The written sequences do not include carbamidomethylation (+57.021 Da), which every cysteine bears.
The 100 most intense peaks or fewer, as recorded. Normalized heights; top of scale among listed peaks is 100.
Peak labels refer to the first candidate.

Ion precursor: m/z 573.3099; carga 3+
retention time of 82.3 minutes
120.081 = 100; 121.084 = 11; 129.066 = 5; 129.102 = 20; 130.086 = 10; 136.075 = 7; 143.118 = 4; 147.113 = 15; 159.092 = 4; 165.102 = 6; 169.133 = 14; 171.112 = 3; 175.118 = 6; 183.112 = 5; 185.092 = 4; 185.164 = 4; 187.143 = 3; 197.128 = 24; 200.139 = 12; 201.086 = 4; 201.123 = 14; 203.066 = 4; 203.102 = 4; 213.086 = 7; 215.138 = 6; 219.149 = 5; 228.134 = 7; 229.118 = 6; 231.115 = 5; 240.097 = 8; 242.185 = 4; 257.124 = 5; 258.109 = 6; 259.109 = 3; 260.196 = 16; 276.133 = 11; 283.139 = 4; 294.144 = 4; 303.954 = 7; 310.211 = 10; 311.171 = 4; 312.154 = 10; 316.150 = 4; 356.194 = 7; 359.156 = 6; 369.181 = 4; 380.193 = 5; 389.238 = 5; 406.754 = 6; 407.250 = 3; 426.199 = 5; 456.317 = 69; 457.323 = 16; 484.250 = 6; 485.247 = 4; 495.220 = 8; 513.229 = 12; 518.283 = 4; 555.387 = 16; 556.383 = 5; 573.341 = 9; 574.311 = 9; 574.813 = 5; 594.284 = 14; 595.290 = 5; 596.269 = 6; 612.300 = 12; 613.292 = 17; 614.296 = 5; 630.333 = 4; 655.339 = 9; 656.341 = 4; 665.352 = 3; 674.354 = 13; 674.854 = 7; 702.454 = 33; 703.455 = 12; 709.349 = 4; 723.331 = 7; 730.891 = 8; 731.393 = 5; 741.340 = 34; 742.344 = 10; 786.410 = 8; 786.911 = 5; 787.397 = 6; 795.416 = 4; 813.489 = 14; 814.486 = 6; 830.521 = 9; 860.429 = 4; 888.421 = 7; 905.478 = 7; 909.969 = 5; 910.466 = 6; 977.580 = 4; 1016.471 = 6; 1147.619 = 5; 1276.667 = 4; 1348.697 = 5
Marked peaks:
- F immonium, 120.081
- y4, 456.317
- b8, 741.340
- y6, 702.454
- int. PV, 197.128
- y1-H2O, 129.102
- y2, 260.196
- y5, 555.387
- y4 iso1, 457.323
- y1, 147.113
- int. PV-CO, 169.133
- y7-NH3, 813.489
- b7-H2O, 594.284
- int. VE-CO, 201.123
- y6 iso1, 703.455
- b7, 612.300
- b6, 513.229
- F immonium iso1, 121.084
- int. FQ, 276.133
- b8 iso1, 742.344
- y1-NH3, 130.086
- int. PVL, 310.211
- b3, 312.154
- b6-H2O, 495.220
- b8-H2O, 723.331
- b2, 213.086
- y7-NH3 iso1, 814.486
- int. VE, 229.118
- b10, 1016.471
- b5, 426.199
- b7-H2O iso1, 595.290
- a2, 185.092
- y8, 977.580
- b3-H2O, 294.144
- int. PVGG, 311.171
- b4, 369.181
- y2-H2O, 242.185
- int. SVE, 316.150
- y7-NH3²⁺, 407.250
Sequences that fit: {"DPVGGSVEFQFVPVLK": "99%"}
PTMs: none; Elemental formula: C81H124N18O23; Backbone bonds with an ion: 12 of 15; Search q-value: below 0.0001

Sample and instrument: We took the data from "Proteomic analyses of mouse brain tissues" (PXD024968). Sample: Mus musculus. The enzyme used for digestion was trypsin. The instrument was Q Exactive HF, and the fragmentation method was HCD.